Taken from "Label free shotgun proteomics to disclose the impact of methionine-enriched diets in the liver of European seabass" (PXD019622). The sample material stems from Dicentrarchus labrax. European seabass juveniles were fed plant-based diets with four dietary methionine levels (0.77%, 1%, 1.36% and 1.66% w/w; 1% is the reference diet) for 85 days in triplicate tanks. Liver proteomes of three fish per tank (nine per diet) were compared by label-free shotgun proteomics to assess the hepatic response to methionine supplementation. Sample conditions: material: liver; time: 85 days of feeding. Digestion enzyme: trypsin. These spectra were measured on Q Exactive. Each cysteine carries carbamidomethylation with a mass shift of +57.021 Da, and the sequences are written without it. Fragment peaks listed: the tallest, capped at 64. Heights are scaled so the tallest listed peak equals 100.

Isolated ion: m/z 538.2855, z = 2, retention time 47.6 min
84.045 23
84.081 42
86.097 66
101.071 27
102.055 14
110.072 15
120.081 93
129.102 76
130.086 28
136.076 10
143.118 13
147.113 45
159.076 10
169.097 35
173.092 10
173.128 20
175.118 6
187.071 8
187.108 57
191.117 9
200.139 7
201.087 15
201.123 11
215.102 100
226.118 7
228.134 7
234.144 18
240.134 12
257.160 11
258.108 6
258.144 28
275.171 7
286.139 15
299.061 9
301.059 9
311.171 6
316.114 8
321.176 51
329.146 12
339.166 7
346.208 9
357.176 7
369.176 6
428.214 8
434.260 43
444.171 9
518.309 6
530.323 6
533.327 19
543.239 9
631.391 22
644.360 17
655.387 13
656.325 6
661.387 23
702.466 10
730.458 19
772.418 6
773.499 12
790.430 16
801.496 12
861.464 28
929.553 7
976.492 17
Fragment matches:
- 147.113: y(1)
- 234.144: y(2)
- 321.176: y(3)
- 434.260: y(4)
- 533.327: y(5)
- 661.387: y(6)
- 790.430: y(7)
- 861.464: y(8)
- 976.492: y(9)
- 215.102: b(2)
- 286.139: b(3)
- 543.239: b(5)
- 129.102: y(1)-H2O
- 130.086: y(1)-NH3
- 644.360: y(6)-NH3
- 772.418: y(7)-H2O
- 187.108: a(2)
- 258.144: a(3)
- 159.076: DA-CO internal
- 173.092: AE-CO internal
- 173.128: LS-CO internal
- 187.071: DA internal
- 200.139: QV-CO internal
- 201.087: AE internal
- 201.123: LS internal
- 228.134: QV internal
- 258.108: EQ internal
- 316.114: DAE internal
- 329.146: AEQ internal
- 339.166: EQV-H2O internal
- 357.176: EQV internal
- 428.214: AEQV internal
- 444.171: DAEQ internal
- 84.045: Imm-E-H2O
- 84.081: Imm-K-NH3
- 86.097: Imm-L/I
- 101.071: Imm-Q
- 102.055: Imm-E
Possible identities:
1. VDAEQVLSSK (99%)
Molecular formula: C45H78N12O18; Error: +0.7 ppm; Backbone bonds with an ion: 9 of 9; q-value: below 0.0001; Source protein: MICOS complex subunit MIC60 (immt, A0A8C4DWH4); Protein positions: 519-528; Taxon: Dicentrarchus labrax; Precursor neutral mass: 1074.556 Da; Order not shown by the fragments: none
Probably mixed in: RLTFLVAQK, charge 2, m/z 538.33; its peaks: y(2) 275.171, y(3) 346.208, b(4) 518.309, b(5) 631.391, b(6) 730.458, b(7) 801.496, b(8) 929.553